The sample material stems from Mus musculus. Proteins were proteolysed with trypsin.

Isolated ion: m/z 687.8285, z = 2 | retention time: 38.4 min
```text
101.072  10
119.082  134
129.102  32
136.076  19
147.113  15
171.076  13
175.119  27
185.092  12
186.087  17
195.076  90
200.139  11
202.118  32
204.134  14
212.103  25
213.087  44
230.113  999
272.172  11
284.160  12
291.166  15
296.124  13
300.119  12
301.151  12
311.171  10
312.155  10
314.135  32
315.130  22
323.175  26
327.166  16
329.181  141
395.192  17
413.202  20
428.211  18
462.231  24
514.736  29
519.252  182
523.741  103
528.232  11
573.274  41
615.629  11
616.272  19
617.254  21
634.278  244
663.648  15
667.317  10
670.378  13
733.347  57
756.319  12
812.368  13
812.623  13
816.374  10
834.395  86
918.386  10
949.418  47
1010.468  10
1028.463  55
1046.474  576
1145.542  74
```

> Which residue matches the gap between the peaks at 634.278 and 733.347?
Measured gap 99.069 versus residue mass 99.068: a match to valine (V).

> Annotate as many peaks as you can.
147.113 is y1 | 204.134 is y2 | 291.166 is y3 | 462.231 is y5 | 519.252 is y6 | 634.278 is y7 | 733.347 is y8 | 834.395 is y9 | 949.418 is y10 | 1046.474 is y11 | 523.741 is y11^2 | 1145.542 is y12 | 573.274 is y12^2 | 230.113 is b2 | 329.181 is b3 | 129.102 is y1-H2O | 616.272 is y7-H2O | 617.254 is y7-NH3 | 1028.463 is y11-H2O | 514.736 is y11-H2O^2 | 212.103 is b2-H2O | 213.087 is b2-NH3 | 311.171 is b3-H2O | 312.155 is b3-NH3 | 202.118 is a2 | 296.124 is internal PDT-H2O | 314.135 is internal PDT | 413.202 is internal VPDT | 528.232 is internal PDTVN[Deamidated] | 101.072 is imm Q

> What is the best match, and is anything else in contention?
TQVPDTVN[Deamidated]GGNSGK
Match confidence: near certain, 99%

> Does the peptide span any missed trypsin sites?
No.

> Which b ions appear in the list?
b2 and b3.